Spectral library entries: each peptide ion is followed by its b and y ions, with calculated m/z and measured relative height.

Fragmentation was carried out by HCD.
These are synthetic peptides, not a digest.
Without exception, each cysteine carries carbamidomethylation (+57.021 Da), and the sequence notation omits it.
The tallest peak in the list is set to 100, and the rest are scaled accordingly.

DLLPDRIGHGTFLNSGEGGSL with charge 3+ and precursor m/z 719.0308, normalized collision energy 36
110.071 10 H immonium
132.102 55 y(1)
219.134 54 y(2)
229.118 100 b(2)
276.155 4 y(3)
333.177 4 y(4)
342.202 16 b(3)
509.277 4 b(9)^2
537.788 10 b(10)^2
588.312 16 b(11)^2
661.846 24 b(12)^2
710.383 7 b(6)
718.388 25 b(13)^2
775.410 28 b(14)^2
818.926 10 b(15)^2
823.467 6 b(7)
833.400 4 y(9)
847.436 18 b(16)^2
880.489 9 b(8)
907.445 4 y(18)^2
911.958 12 b(17)^2
940.469 7 b(18)^2
968.979 9 b(19)^2
1017.548 18 b(9)
1322.685 4 b(12)
1435.769 3 b(13)

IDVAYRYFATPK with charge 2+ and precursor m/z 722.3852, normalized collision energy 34
147.113 18 y(1)
229.118 18 b(2)
244.166 100 y(2)
328.187 7 b(3)
345.213 9 y(3)
399.224 3 b(4)
416.250 2 y(4)
558.795 2 y(9)^2
608.330 15 y(10)^2
665.843 2 y(11)^2
718.388 5 b(6)
726.382 2 y(6)
881.452 3 b(7)
882.483 3 y(7)
1028.520 7 b(8)
1045.547 4 y(8)
1099.557 16 b(9)
1116.584 6 y(9)
1200.605 28 b(10)
1215.652 3 y(10)
1330.679 4 y(11)

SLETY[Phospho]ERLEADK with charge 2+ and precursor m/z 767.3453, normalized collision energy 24
147.113 40 y(1)
201.123 52 b(2)
262.140 14 y(2)
330.166 9 b(3)
333.177 44 y(3)
602.766 59 y(9)^2
667.287 100 y(10)^2
723.829 13 y(11)^2
731.405 10 y(6)
860.447 14 y(7)
1072.471 10 b(8)
1103.477 13 y(8)
1201.514 37 b(9)
1204.525 36 y(9)
1272.551 30 b(10)
1333.567 25 y(10)
1387.578 45 b(11)

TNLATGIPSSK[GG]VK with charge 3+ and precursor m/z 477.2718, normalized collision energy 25
147.113 2 y(1)
216.098 7 b(2)
246.181 1 y(2)
329.182 3 b(3)
380.222 100 y(6)^2
400.219 2 b(4)
488.319 2 y(3)
501.267 1 b(5)
558.288 17 b(6)
575.351 8 y(4)
662.383 16 y(5)
671.372 6 b(7)
759.436 50 y(6)

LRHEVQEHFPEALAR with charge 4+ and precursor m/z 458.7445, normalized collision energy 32
175.119 15 y(1)
204.129 4 b(3)^2
246.156 17 y(2)
268.651 11 b(4)^2
270.192 9 b(2)
318.185 5 b(5)^2
328.690 55 y(6)^2
343.846 11 b(8)^3
359.240 19 y(3)
382.214 12 b(6)^2
392.868 3 b(9)^3
402.224 4 y(7)^2
407.251 15 b(3)
430.277 65 y(4)
446.735 21 b(7)^2
470.754 4 y(8)^2
515.265 70 b(8)^2
536.294 20 b(4)
559.320 46 y(5)
588.799 16 b(9)^2
599.304 2 y(10)^2
635.362 11 b(5)
648.838 2 y(11)^2
656.373 100 y(6)
701.847 6 b(11)^2
737.365 3 b(12)^2
763.421 13 b(6)
803.441 10 y(7)
892.464 60 b(7)
940.500 4 y(8)
1029.522 6 b(8)
1176.591 2 b(9)

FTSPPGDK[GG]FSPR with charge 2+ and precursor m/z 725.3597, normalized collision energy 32
175.119 3 y(1)
249.123 2 b(2)
272.172 3 y(2)
359.204 4 y(3)
432.222 1 y(6)^2
506.272 5 y(4)
509.259 38 y(8)^2
557.786 100 y(9)^2
601.302 4 y(10)^2
748.410 12 y(5)
863.437 3 y(6)
920.458 13 y(7)
1017.511 61 y(8)
1114.564 21 y(9)
1201.596 12 y(10)

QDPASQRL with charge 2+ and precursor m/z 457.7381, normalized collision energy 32
132.102 6 y(1)
244.093 11 b(2)
288.203 4 y(2)
336.195 37 y(6)^2
341.146 2 b(3)
392.191 7 b(7)^2
416.262 7 y(3)
503.294 39 y(4)
574.331 35 y(5)
671.383 100 y(6)
786.410 5 y(7)

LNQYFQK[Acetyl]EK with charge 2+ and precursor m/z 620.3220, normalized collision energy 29
147.113 30 y(1)
228.134 45 b(2)
276.155 5 y(2)
356.193 35 b(3)
446.261 32 y(3)
506.759 6 y(7)^2
574.320 37 y(4)
721.388 100 y(5)
884.451 100 y(6)
1012.510 55 y(7)
1126.553 15 y(8)

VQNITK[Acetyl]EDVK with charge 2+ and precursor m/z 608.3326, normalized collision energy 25
147.113 15 y(1)
228.134 66 b(2)
246.181 5 y(2)
342.177 18 b(3)
361.208 3 y(3)
455.261 14 b(4)
490.251 9 y(4)
558.798 18 y(9)^2
660.356 12 y(5)
761.404 55 y(6)
874.488 23 y(7)
988.531 100 y(8)
1069.552 4 b(9)